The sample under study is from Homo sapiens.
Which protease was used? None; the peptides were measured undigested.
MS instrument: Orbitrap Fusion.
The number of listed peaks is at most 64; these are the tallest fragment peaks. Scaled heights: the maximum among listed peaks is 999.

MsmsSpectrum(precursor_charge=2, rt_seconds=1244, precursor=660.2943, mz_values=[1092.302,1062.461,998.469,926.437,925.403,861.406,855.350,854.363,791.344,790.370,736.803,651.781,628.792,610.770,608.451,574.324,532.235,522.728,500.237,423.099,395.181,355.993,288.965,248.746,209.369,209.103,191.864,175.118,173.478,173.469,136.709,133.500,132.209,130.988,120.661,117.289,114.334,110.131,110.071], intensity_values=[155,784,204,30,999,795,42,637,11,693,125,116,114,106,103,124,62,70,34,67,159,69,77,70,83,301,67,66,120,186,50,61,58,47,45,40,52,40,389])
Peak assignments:
ion	m/z
y1	175.118
y8	854.363
y9	925.403
y10	1062.461
b3	395.181
y8-CH4SO	790.370
y9-CH4SO	861.406
y10-H2O(2+)	522.728
p-NH3(2+)	651.781
int AH	209.103
Imm-H	110.071
Suggested sequence: WAHASTSAM(ox)ADR (prob. 0.90)
Molecular formula: C54H82N18O19S | Calculated monoisotopic mass: 1318.5724 Da | Error: +1.2 ppm | Matched intensity: 69% | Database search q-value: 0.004 | From protein: Cathepsin Z (CTSZ, Q9UBR2) | Order not fixed by the main ion series: W1-A2, S5-D11